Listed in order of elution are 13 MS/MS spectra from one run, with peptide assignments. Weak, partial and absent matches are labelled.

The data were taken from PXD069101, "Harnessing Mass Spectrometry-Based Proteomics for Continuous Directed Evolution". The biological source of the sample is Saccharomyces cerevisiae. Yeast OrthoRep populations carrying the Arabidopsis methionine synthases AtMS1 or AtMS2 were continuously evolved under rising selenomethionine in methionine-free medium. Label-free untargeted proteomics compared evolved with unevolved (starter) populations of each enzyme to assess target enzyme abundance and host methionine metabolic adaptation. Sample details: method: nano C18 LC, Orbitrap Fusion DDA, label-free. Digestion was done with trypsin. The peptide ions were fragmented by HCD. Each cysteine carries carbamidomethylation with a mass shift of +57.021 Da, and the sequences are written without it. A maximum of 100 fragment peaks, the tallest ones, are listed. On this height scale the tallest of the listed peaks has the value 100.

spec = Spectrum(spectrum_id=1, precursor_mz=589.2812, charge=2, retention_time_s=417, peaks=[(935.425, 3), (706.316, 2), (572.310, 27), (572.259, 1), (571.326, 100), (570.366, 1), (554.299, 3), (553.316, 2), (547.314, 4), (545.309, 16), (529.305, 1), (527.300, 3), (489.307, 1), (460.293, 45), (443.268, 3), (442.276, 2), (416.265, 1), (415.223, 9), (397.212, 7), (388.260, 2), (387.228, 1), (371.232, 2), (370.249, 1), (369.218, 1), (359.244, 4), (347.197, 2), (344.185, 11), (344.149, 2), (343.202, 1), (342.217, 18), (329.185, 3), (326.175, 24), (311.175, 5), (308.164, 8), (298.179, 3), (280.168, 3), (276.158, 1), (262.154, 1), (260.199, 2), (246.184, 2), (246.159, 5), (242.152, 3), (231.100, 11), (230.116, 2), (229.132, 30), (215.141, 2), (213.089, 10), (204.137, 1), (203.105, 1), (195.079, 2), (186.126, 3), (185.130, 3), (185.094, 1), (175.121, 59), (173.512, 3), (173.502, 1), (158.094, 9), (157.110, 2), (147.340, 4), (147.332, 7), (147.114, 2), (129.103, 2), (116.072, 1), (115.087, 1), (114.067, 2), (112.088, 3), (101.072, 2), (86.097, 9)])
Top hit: unidentified

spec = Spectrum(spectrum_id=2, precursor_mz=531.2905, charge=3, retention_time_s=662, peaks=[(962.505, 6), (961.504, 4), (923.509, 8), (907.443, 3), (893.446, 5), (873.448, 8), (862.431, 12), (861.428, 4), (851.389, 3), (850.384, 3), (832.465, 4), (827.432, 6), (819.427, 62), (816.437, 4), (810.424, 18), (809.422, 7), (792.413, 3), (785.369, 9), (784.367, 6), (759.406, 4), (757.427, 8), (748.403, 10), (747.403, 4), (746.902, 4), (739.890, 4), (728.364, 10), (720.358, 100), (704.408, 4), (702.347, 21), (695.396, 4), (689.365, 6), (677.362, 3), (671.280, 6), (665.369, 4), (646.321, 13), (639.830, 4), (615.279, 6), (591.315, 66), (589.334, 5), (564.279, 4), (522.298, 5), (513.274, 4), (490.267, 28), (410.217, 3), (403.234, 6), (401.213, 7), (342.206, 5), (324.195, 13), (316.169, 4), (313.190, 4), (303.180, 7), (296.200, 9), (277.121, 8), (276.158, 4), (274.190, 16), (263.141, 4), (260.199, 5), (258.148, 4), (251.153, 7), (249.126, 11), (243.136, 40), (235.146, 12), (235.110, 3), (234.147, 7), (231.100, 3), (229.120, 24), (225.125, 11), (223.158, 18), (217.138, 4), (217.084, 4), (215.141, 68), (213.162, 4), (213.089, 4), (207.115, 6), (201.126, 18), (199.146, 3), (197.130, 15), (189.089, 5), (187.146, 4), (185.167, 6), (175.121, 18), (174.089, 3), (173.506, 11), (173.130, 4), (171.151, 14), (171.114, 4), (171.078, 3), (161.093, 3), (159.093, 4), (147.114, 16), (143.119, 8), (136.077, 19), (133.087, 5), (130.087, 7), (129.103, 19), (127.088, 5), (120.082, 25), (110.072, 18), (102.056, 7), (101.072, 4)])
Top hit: ITVGTHEENTHLIK (long shot); or VYNSIKEPASNQLK as its M+1 isotope (long shot); or VYN[+0.9840]SIKEPASNQLK (long shot)
What each peak is (first sequence): 215.14 is b2; 129.10 is y1-H2O; 110.07 is imm H; 147.11 is y1; 197.13 is b2-H2O; 296.20 is b3-H2O; 102.06 is imm E; 130.09 is y1-NH3; 689.37 is y12^2+; 260.20 is y2; 739.89 is y13^2+; 187.15 is y3^2+; 639.83 is y11^2+; 258.15 is int. TVG

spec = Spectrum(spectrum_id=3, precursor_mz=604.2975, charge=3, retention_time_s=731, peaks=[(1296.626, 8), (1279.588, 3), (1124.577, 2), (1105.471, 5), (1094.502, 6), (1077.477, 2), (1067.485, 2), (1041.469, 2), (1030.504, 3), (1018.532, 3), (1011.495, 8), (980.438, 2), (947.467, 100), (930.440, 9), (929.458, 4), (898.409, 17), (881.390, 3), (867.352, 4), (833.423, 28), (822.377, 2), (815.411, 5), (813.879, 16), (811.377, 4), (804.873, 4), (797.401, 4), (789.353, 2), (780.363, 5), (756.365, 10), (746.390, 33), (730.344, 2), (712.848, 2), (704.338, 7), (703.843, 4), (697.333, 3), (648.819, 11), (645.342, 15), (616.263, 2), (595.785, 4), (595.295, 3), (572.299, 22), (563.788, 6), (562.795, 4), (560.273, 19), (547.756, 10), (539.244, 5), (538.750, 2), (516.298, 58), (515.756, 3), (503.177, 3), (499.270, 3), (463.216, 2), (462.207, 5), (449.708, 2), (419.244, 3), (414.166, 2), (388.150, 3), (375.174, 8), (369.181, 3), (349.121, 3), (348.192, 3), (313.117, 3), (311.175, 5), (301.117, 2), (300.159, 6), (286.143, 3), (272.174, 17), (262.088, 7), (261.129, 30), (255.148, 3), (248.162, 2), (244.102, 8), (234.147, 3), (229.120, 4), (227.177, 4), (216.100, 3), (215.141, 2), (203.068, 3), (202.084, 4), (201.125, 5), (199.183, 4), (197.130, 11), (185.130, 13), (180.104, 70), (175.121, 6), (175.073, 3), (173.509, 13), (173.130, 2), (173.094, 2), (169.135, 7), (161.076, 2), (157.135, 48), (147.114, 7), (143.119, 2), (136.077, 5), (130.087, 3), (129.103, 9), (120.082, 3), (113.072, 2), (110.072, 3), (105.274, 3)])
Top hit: AIDSQGDLLSNHPDNSK (near certain)
What each peak is: 157.14 is a2; 560.27 is y5; 898.41 is y8; 813.88 is y15^2+; 185.13 is b2; 648.82 is y12^2+; 756.37 is y14^2+; 129.10 is y1-H2O; 1011.50 is y9; 1296.63 is y12; 147.11 is y1; 704.34 is y13-NH3^2+; 300.16 is b3; 780.36 is b15-H2O^2+; 811.38 is y7; 562.80 is y10^2+; 703.84 is y13-H2O^2+; 804.87 is y15-H2O^2+; 388.15 is int. DSQG; 348.19 is y3; 697.33 is y6; 881.39 is y8-NH3; 286.14 is int. GDL; 130.09 is y1-NH3; 110.07 is imm H; 234.15 is y2; 369.18 is b4-H2O; 414.17 is int. PDNS; 712.85 is y13^2+; 1124.58 is y10; 463.22 is y4; 301.12 is int. QGD; 449.71 is y8^2+

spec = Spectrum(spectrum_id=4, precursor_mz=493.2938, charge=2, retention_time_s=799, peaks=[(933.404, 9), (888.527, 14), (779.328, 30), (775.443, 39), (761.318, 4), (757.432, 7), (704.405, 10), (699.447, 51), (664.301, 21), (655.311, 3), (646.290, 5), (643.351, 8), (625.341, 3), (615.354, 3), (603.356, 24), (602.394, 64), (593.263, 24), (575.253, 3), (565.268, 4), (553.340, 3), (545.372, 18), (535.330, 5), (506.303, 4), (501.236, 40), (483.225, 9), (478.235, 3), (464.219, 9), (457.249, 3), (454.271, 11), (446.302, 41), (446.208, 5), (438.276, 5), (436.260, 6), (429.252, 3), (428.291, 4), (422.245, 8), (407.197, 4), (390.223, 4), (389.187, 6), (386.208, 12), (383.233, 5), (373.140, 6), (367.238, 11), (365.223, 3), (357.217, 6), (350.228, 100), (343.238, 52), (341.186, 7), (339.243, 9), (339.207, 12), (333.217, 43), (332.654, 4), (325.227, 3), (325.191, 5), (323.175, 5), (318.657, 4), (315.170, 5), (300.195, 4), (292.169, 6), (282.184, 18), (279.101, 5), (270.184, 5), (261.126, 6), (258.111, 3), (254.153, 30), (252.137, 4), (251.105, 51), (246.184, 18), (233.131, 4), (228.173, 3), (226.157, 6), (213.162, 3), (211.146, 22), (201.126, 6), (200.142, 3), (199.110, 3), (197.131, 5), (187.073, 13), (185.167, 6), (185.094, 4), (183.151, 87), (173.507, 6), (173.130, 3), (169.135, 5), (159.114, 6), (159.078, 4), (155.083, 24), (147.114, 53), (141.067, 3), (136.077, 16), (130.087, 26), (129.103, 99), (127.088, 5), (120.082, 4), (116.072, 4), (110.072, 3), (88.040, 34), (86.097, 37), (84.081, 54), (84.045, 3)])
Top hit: PIATPYPVK (near certain)
What each peak is: 129.10 is y1-H2O; 183.15 is a2; 84.08 is imm K-NH3; 147.11 is y1; 343.24 is y3; 775.44 is y7; 86.10 is imm L/I; 130.09 is y1-NH3; 603.36 is y5; 211.15 is b2; 246.18 is y2; 282.18 is b3; 136.08 is imm Y; 888.53 is y8; 704.41 is y6; 643.35 is b6; 757.43 is y7-H2O; 383.23 is b4; 506.30 is y4; 457.25 is int. PYPV; 325.23 is y3-H2O; 365.22 is b4-H2O; 625.34 is b6-H2O; 228.17 is y2-H2O; 615.35 is a6

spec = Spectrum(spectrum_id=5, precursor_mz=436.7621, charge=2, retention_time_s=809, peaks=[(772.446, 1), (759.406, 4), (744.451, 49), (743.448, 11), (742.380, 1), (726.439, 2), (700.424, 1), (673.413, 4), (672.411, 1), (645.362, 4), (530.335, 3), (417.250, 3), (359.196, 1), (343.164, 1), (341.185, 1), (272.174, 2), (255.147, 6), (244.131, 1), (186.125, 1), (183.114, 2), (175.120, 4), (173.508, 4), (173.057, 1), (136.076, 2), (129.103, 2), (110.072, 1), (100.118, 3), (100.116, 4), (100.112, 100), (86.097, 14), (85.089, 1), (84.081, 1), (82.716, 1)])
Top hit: DKPLLER as its M+2 isotope (toss-up)
What each peak is: 86.10 is imm L/I; 175.12 is y1; 417.25 is y3; 530.34 is y4; 341.19 is b3; 84.08 is imm K-NH3; 244.13 is b2

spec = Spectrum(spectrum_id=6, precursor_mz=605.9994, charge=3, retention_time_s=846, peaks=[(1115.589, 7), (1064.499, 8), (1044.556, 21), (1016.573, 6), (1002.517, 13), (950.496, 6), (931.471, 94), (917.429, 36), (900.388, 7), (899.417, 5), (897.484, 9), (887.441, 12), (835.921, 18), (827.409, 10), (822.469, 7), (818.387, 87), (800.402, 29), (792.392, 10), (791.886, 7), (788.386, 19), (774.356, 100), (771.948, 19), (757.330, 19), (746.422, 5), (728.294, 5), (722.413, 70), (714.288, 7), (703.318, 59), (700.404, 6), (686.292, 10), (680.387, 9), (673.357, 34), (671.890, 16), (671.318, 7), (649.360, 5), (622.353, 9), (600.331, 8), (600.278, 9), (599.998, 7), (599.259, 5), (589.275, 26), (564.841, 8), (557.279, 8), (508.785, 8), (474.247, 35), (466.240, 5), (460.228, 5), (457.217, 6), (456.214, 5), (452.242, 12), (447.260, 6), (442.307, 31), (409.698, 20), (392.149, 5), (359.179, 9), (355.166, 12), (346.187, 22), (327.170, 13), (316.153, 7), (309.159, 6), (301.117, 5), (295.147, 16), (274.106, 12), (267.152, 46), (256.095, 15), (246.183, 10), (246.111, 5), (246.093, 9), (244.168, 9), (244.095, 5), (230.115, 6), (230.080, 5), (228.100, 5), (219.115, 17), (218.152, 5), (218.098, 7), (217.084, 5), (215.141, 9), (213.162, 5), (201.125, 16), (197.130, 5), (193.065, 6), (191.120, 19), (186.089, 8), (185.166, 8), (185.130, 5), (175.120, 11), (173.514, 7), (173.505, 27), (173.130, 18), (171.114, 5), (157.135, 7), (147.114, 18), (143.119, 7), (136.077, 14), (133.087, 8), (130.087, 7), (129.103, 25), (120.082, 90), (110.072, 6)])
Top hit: N[+0.9840]GTVTVDLSDKKDPVVK (near certain)
What each peak is: 722.41 is y13^2+; 442.31 is y4; 129.10 is y1-H2O; 771.95 is y14^2+; 147.11 is y1; 173.13 is y3^2+; 671.89 is y12^2+; 256.10 is b3-H2O; 274.11 is b3; 355.17 is b4-H2O; 246.18 is y2; 622.35 is y11^2+; 600.33 is precursor-H2O^3+ isotope; 564.84 is y10^2+; 557.28 is b11-H2O^2+; 822.47 is y15^2+; 600.00 is precursor-H2O^3+; 130.09 is y1-NH3; 246.11 is a3; 456.21 is b5-H2O

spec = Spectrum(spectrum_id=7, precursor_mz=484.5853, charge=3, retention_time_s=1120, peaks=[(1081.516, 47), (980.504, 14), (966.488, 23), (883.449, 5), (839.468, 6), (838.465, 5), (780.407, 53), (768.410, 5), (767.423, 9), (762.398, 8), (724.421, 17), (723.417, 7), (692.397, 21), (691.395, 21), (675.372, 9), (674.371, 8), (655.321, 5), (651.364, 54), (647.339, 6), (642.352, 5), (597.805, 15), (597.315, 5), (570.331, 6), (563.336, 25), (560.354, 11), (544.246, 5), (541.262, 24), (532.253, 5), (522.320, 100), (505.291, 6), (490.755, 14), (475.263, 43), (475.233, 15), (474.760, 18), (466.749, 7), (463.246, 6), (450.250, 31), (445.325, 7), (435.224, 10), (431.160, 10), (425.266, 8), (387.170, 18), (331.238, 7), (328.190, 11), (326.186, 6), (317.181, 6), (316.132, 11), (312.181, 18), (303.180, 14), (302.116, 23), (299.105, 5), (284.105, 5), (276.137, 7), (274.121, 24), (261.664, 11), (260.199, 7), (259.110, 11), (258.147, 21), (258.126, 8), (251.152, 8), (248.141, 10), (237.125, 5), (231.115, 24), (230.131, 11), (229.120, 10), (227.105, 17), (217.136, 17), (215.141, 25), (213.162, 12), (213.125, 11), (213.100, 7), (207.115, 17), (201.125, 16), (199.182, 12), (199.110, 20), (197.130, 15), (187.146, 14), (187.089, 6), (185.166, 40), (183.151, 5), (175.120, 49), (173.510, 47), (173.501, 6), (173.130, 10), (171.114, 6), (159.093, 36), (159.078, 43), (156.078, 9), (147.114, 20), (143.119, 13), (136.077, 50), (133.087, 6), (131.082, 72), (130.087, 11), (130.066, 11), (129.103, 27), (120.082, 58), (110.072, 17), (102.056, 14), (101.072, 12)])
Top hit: SAVIDWEEPIHR (near certain)
What each peak is: 522.32 is y4; 131.08 is a2; 651.36 is y5; 780.41 is y6; 175.12 is y1; 1081.52 is y8; 159.08 is b2; 159.09 is imm W; 541.26 is y8^2+; 966.49 is y7; 258.15 is b3; 312.18 is y2; 110.07 is imm H; 597.81 is y9^2+; 475.23 is y7-NH3^2+; 102.06 is imm E; 328.19 is int. VID; 261.66 is y4^2+; 431.16 is int. DWE; 425.27 is y3; 762.40 is y6-H2O; 505.29 is y4-NH3; 647.34 is y10^2+; 317.18 is y5-H2O^2+; 326.19 is y5^2+; 544.25 is int. IDWE; 532.25 is y8-H2O^2+

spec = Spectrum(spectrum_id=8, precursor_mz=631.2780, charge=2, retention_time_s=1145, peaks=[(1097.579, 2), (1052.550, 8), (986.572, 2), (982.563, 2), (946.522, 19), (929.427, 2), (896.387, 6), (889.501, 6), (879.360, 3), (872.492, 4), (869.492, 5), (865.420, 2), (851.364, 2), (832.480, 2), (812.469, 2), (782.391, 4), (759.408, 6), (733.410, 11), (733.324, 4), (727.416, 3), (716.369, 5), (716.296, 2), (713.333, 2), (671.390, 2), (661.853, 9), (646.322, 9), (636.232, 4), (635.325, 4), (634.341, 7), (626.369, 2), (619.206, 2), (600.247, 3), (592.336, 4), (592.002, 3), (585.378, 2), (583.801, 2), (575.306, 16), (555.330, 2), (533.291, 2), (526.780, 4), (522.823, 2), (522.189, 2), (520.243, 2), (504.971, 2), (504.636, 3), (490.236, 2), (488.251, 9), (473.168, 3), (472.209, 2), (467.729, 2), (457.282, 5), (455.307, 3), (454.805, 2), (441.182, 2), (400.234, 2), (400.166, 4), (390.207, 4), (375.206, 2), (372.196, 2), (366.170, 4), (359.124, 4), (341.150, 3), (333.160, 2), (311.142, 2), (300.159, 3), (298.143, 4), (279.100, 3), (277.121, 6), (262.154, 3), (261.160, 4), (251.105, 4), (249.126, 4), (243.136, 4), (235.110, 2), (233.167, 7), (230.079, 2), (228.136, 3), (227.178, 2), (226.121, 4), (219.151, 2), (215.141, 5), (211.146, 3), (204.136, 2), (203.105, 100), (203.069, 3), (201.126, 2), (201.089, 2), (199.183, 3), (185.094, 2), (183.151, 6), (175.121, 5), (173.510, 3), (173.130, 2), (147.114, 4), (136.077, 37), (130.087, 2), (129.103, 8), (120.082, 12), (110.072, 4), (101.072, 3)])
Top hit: FLNDENYYPS (near certain)
What each peak is: 203.11 is y2; 136.08 is imm Y; 120.08 is imm F; 233.17 is a2; 896.39 is b7; 261.16 is b2; 366.17 is y3; 359.12 is int. NDE; 733.32 is b6; 879.36 is b7-NH3; 473.17 is int. NDEN; 441.18 is int. NYY; 185.09 is y2-H2O; 716.30 is b6-NH3; 490.24 is b4; 522.19 is int. DENY; 375.21 is b3; 472.21 is int. LNDE

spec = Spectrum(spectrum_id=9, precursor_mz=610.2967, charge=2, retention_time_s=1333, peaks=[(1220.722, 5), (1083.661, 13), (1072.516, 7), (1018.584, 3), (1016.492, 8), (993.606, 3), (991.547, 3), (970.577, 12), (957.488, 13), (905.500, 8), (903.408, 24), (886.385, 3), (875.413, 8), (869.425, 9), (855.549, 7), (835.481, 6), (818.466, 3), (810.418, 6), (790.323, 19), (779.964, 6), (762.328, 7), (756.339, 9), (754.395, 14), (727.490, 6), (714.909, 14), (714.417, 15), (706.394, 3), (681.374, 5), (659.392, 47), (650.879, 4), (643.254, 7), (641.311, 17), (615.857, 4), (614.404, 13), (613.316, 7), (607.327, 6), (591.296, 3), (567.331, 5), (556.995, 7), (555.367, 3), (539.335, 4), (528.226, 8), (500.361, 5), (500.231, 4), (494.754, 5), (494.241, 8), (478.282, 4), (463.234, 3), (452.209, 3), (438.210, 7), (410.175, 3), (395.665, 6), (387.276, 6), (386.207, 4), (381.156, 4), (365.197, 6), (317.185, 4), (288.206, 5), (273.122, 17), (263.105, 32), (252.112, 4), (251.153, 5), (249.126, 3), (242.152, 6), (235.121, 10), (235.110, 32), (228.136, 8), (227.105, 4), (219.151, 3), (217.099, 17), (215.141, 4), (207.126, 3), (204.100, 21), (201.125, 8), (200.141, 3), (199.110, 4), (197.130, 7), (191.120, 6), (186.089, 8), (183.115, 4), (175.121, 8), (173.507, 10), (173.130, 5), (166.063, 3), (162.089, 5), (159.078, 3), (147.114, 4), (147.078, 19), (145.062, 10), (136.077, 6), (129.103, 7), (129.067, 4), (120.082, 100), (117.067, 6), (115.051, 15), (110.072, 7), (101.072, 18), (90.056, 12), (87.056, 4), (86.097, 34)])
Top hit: FDFENHLIGGA (near certain)
What each peak is: 120.08 is imm F; 86.10 is imm L/I; 235.11 is a2; 263.11 is b2; 903.41 is b7; 204.10 is y3; 147.08 is y2; 790.32 is b6; 957.49 is y9; 90.06 is y1; 228.14 is int. IGG; 528.23 is int. FENH; 1016.49 is b8; 186.09 is y3-H2O; 494.24 is int. ENHL; 875.41 is a7; 762.33 is a6; 110.07 is imm H; 1072.52 is y10; 365.20 is int. NHL; 810.42 is y8; 395.67 is b6^2+; 567.33 is y6; 681.37 is y7; 87.06 is imm N; 129.07 is y2-H2O; 317.19 is y4; 478.28 is int. NHLI; 381.16 is int. ENH; 886.39 is b7-NH3; 410.18 is b3; 452.21 is b7^2+

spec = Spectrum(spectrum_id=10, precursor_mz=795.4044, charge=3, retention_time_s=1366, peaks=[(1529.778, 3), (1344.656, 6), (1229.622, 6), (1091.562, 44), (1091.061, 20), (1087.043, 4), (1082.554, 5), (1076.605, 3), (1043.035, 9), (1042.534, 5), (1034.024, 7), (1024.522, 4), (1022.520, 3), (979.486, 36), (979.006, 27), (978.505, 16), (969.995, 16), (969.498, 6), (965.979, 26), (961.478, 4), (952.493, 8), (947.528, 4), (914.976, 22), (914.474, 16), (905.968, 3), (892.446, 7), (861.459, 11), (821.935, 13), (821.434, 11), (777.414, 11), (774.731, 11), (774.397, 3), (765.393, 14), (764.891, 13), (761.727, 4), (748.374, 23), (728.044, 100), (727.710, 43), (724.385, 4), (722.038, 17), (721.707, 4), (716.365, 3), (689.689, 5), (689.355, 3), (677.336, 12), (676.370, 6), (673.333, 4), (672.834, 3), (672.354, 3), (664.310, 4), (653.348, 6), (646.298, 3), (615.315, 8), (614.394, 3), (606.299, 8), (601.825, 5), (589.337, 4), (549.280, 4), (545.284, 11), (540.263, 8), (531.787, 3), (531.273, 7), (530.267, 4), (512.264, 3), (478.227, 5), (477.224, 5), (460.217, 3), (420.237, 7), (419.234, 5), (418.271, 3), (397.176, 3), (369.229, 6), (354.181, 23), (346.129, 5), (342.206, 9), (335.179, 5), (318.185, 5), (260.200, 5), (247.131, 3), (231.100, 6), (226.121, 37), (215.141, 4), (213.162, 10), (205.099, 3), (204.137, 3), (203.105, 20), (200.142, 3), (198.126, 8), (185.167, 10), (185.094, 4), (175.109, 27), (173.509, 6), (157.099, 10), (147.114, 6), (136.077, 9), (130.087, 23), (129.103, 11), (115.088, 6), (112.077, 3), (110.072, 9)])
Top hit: TTPQ[+0.9840]QWLALDHLSDTSGNGTLK (toss-up); or TTPQQWLALDHLSDTSGNGTLK as its M+1 isotope (long shot); or TTPQQ[+0.9840]WLALDHLSDTSGNGTLK (long shot)
What each peak is (first sequence): 1091.56 is y20^2+; 979.49 is y10; 175.11 is a2; 979.01 is y18^2+ isotope; 130.09 is y1-NH3; 914.98 is y17^2+ isotope; 203.11 is b2; 970.00 is y18-NH3^2+; 978.51 is y18^2+; 914.47 is y17^2+; 765.39 is y15^2+ isotope; 764.89 is y15^2+; 821.94 is y16^2+ isotope; 129.10 is y1-H2O; 821.43 is y16^2+; 777.41 is y8; 110.07 is imm H; 1043.04 is y19^2+; 615.32 is y12^2+; 1034.02 is y19-H2O^2+; 892.45 is y9; 147.11 is y1; 1229.62 is y12; 676.37 is y7; 1344.66 is y13; 969.50 is y18-H2O^2+; 260.20 is y2; 1082.55 is y20-H2O^2+; 664.31 is y13-NH3^2+; 589.34 is y6; 761.73 is y21^3+; 185.09 is b2-H2O; 673.33 is y13^2+ isotope; 672.83 is y13^2+; 418.27 is y4; 905.97 is y17-NH3^2+

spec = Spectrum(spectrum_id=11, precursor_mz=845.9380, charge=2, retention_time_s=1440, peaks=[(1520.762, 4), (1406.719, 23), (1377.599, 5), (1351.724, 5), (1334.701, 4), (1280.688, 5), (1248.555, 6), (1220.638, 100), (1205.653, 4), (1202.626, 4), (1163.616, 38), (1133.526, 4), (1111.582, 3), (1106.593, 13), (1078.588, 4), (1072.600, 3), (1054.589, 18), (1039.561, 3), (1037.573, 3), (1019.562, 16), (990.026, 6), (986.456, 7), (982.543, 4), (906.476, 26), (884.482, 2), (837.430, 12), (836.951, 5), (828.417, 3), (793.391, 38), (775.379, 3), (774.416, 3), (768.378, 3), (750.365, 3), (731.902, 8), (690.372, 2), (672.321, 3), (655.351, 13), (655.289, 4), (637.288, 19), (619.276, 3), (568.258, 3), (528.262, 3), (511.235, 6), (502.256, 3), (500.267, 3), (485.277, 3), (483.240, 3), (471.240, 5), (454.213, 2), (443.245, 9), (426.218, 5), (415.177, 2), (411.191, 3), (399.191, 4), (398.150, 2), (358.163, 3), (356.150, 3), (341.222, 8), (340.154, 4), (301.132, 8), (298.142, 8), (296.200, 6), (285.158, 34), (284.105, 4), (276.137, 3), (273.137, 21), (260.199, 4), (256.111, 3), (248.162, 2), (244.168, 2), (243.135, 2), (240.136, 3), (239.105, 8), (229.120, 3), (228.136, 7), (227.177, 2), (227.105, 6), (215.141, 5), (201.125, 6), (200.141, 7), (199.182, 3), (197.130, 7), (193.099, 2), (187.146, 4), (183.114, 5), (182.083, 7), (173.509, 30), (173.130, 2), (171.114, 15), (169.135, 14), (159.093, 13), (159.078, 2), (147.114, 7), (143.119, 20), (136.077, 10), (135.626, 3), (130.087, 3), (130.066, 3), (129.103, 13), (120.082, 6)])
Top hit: GLNWGGSLIRPEATGY (near certain)
What each peak is: 1220.64 is y12; 793.39 is y7; 1163.62 is y11; 285.16 is b3; 906.48 is y8; 1406.72 is y13; 273.14 is int. NW-CO; 143.12 is a2; 637.29 is y6; 1054.59 is b10; 1019.56 is y9; 171.11 is b2; 1106.59 is y10; 159.09 is imm W; 837.43 is precursor-NH3^2+; 136.08 is imm Y; 443.25 is a4; 239.11 is y2; 301.13 is int. NW; 298.14 is int. PEA; 182.08 is y1; 228.14 is int. LN; 200.14 is int. LN-CO; 201.13 is int. SL; 227.11 is int. PE; 511.24 is b5-NH3; 1351.72 is b13; 471.24 is b4; 183.11 is int. SL-H2O; 1280.69 is b12; 340.15 is y3; 1202.63 is y12-H2O; 655.29 is b7-NH3; 1520.76 is y14; 1334.70 is b13-NH3; 399.19 is int. PEAT; 568.26 is b6-NH3; 528.26 is b5; 411.19 is y4; 199.18 is int. LI-CO; 619.28 is y6-H2O; 768.38 is b8-NH3; 500.27 is a5; 672.32 is b7; 775.38 is y7-H2O; 227.18 is int. LI; 415.18 is int. NWGG; 454.21 is b4-NH3; 173.13 is int. SL-CO; 159.08 is int. TG

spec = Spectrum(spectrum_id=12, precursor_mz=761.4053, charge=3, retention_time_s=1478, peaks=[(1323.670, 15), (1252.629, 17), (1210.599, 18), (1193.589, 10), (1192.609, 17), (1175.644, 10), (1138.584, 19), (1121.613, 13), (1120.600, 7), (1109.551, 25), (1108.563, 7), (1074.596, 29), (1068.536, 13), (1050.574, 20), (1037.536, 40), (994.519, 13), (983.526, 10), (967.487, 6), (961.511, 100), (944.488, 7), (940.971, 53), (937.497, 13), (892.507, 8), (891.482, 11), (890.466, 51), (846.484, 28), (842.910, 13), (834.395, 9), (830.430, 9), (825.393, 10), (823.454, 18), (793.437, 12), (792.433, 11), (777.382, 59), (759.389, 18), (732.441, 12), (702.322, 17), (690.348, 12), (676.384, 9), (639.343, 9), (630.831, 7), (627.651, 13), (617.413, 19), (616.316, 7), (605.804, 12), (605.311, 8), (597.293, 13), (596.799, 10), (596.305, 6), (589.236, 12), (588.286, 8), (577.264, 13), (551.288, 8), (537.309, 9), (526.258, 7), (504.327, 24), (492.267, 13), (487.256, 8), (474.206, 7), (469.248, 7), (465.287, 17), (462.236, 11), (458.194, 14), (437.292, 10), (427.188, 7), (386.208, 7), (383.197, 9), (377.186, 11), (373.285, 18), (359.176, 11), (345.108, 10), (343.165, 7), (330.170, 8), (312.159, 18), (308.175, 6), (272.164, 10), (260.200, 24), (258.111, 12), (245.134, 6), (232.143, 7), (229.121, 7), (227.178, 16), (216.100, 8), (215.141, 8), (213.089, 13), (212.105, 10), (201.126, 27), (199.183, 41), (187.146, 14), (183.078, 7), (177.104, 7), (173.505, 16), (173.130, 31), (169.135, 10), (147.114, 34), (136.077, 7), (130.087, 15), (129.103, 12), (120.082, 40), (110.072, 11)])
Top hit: no reliable match

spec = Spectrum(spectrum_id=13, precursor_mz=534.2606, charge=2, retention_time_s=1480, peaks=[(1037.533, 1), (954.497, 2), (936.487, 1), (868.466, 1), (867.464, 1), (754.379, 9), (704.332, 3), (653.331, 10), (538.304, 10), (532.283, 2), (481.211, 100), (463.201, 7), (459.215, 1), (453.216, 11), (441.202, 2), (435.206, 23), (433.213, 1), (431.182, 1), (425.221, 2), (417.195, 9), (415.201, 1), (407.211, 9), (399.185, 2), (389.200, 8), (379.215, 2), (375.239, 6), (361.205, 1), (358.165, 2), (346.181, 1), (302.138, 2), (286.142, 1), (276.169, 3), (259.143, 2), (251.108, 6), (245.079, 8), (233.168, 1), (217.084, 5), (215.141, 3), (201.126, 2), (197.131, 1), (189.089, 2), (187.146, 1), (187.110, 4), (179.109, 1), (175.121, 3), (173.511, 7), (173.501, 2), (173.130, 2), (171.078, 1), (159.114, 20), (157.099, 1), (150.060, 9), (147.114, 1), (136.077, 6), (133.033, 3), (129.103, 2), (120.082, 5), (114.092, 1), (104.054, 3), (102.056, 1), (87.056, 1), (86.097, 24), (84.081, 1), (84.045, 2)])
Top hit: SPTFVGDLTM (very likely)
What each peak is: 86.10 is imm L/I; 150.06 is y1; 251.11 is y2; 120.08 is imm F; 704.33 is b7; 104.05 is imm M; 532.28 is b5; 433.21 is b4; 157.10 is a2; 415.20 is b4-H2O; 286.14 is b3; 346.18 is y3-H2O